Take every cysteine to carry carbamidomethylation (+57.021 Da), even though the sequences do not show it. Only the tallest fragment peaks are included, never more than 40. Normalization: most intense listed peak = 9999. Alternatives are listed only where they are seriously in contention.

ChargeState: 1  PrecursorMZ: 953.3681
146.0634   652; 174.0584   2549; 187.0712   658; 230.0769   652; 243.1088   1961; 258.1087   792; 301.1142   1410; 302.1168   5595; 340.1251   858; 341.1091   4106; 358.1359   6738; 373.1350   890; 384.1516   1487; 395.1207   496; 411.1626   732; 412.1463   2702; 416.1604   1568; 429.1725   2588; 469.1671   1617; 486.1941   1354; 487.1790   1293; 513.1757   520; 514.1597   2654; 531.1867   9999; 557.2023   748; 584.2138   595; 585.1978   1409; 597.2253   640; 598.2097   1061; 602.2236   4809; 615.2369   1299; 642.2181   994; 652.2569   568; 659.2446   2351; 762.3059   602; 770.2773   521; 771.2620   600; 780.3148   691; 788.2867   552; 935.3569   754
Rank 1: [Acetyl]-MQNDAGEF (prob. 99%)
Modifications: acetylation on the N-terminus
Molecular formula: C39H56N10O16S
Calculated monoisotopic mass: 952.3596 Da
Precursor error: +1.2 ppm
Share of listed intensity explained: 74%
Bond coverage: 7 of 7
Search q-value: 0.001
Source protein: Small ribosomal subunit protein eS21 (RPS21, P63220)
Protein positions: 1-8
Fragment ions: b4 (531.1867) | int. QND (358.1359) | b2 (302.1168) | b5 (602.2236) | b4-NH3 (514.1597) | int. QNDA (429.1725) | b1 (174.0584) | b6 (659.2446) | int. QN (243.1088) | b3 (416.1604) | int. NDA (301.1142) | b5-NH3 (585.1978) | b6-NH3 (642.2181) | int. DAGE (373.1350) | int. AGE (258.1087) | precursor-H2O (935.3569) | y7 (780.3148) | int. DA (187.0712) | int. ND (230.0769) | a1 (146.0634) | y7-H2O (762.3059) | b7-NH3 (771.2620) | b5-H2O (584.2138) | y6 (652.2569) | b7 (788.2867) | b7-H2O (770.2773) | b4-H2O (513.1757)

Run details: The sample under study is from Homo sapiens. Sample conditions: strain: A375; material: melanoma cells; genotype: wild type; extract: MHC class I immunopeptides (mild acid elution); method: Orbitrap Astral, data dependent acquisition. No protease was used to prepare these peptides. Fragmentation mode: HCD.